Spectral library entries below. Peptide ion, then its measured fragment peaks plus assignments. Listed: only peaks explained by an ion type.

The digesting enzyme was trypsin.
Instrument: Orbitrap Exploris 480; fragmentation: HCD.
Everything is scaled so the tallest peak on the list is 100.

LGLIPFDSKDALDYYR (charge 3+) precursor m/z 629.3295
  120.081 (45.6) "Imm-F"
  136.076 (68.9) "Imm-Y"
  143.118 (76.3) "a(2)"
  171.113 (52.4) "b(2)"
  175.118 (37.3) "y(1)"
  183.150 (15.7) "internal IP-CO"
  211.145 (13.6) "internal IP"
  217.134 (43.1) "internal PF-CO"
  245.128 (12.9) "internal PF"
  284.197 (74.9) "b(3)"
  360.155 (29.5) "internal PFD"
  501.245 (39.4) "y(3)"
  565.779 (12.9) "y(9)²⁺"
  616.274 (21.1) "y(4)"
  623.296 (11.4) "y(10)²⁺"
  696.823 (18.2) "y(11)²⁺"
  697.325 (26.5) "y(11)²⁺ iso1"
  729.353 (18.0) "y(5)"
  736.355 (8.2) "y(12)-H2O²⁺"
  745.350 (100.0) "y(12)²⁺"
  800.395 (33.4) "y(6)"
  915.420 (56.4) "y(7)"
  1043.514 (11.0) "y(8)"
  1130.545 (26.8) "y(9)"
  1245.578 (34.6) "y(10)"
  1392.660 (19.5) "y(11)"
  1489.704 (15.1) "y(12)"
  1490.708 (15.8) "y(12) iso1"
P(correct): 0.99

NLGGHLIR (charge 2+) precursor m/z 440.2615
  175.119 (13.6) "y(1)"
  200.139 (62.3) "a(2)"
  211.107 (3.5) "b(2)-NH3"
  228.134 (10.6) "b(2)"
  252.110 (6.0) "internal GGH"
  269.676 (10.4) "y(4)²⁺"
  288.204 (6.4) "y(2)"
  298.189 (4.7) "y(5)²⁺"
  326.697 (16.0) "y(6)²⁺"
  365.195 (6.2) "internal LGGH"
  383.239 (11.5) "y(7)²⁺"
  401.294 (9.2) "y(3)"
  431.745 (3.1) "precursor-NH3²⁺"
  538.349 (5.9) "y(4)"
  595.370 (11.4) "y(5)"
  635.361 (7.1) "y(6)-NH3"
  652.389 (100.0) "y(6)"
  765.476 (4.6) "y(7)"
P(correct): 0.99

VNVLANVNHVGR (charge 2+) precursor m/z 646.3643
  175.119 (4.6) "y(1)"
  185.128 (2.0) "internal LA"
  185.165 (4.7) "internal VL-CO"
  186.124 (13.6) "a(2)"
  197.092 (8.4) "b(2)-NH3"
  213.159 (3.8) "internal VL"
  214.118 (100.0) "b(2)"
  232.140 (9.7) "y(2)"
  284.196 (1.6) "internal VLA"
  285.156 (1.3) "internal ANV"
  285.193 (3.1) "a(3)"
  296.160 (1.5) "b(3)-NH3"
  299.172 (1.5) "internal LAN"
  313.187 (40.9) "b(3)"
  327.203 (5.6) "internal NVL"
  331.208 (5.3) "y(3)"
  426.272 (3.5) "b(4)"
  433.733 (7.8) "y(8)²⁺"
  468.265 (7.2) "y(4)"
  481.765 (1.2) "y(9)-NH3²⁺"
  490.274 (11.2) "y(9)²⁺"
  497.304 (2.8) "b(5)"
  531.298 (2.2) "y(10)-NH3²⁺"
  539.808 (6.4) "y(10)²⁺"
  565.284 (2.4) "y(5)-NH3"
  582.310 (20.2) "y(5)"
  588.321 (1.7) "y(11)-NH3²⁺"
  594.321 (2.0) "b(6)-NH3"
  596.828 (3.8) "y(11)²⁺"
  611.351 (1.3) "b(6)"
  637.852 (3.3) "precursor-NH3²⁺"
  681.379 (12.7) "y(6)"
  778.398 (4.2) "y(7)-NH3"
  795.422 (39.0) "y(7)"
  849.435 (6.5) "y(8)-NH3"
  866.458 (78.6) "y(8)"
  962.514 (5.5) "y(9)-NH3"
  979.543 (58.9) "y(9)"
  1060.595 (1.3) "b(10)"
  1061.603 (1.5) "b(10) iso1"
  1078.610 (20.5) "y(10)"
  1192.662 (4.1) "y(11)"
P(correct): 0.99